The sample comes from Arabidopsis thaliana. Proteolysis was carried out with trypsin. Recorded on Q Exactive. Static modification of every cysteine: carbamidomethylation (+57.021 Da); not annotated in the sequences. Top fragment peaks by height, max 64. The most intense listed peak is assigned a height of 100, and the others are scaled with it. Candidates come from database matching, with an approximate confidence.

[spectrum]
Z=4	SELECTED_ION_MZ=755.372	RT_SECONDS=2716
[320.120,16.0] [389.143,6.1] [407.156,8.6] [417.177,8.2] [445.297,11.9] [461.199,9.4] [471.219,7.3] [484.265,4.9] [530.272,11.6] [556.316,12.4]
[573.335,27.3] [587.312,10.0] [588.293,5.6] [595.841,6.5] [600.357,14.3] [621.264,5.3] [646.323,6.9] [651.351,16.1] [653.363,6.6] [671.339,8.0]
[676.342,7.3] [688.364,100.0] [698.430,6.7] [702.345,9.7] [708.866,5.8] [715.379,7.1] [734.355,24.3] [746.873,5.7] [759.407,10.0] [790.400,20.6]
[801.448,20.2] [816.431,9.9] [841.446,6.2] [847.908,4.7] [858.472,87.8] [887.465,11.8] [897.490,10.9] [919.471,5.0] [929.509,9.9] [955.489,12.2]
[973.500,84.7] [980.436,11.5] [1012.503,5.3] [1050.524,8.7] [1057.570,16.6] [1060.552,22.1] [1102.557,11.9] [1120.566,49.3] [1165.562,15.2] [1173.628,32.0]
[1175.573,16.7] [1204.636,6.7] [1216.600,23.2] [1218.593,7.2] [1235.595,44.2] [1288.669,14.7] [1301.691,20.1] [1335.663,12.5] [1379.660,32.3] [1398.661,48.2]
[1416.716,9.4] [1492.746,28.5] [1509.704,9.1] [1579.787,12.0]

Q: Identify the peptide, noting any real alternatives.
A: GFDPFGLGKPAEYLQYDFDGLDQNLAK
Confidence in the match: 99%

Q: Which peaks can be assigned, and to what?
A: 688.364 y6; 858.472 y8; 973.500 y9; 1120.566 y10; 1398.661 y12; 1235.595 y11; 1379.660 b13; 1492.746 b14; 573.335 y5; 734.355 b7; 1216.600 b12; 801.448 y7; 320.120 b3; 556.316 y5-NH3; 955.489 y9-H2O; 1102.557 y10-H2O; 702.345 int(PAEYLQ); 1509.704 y13-NH3; 407.156 int(QYD); 417.177 b4; 671.339 y6-NH3; 471.219 int(LDQN); 841.446 y8-NH3; 746.873 b14++; 621.264 b6; 919.471 b9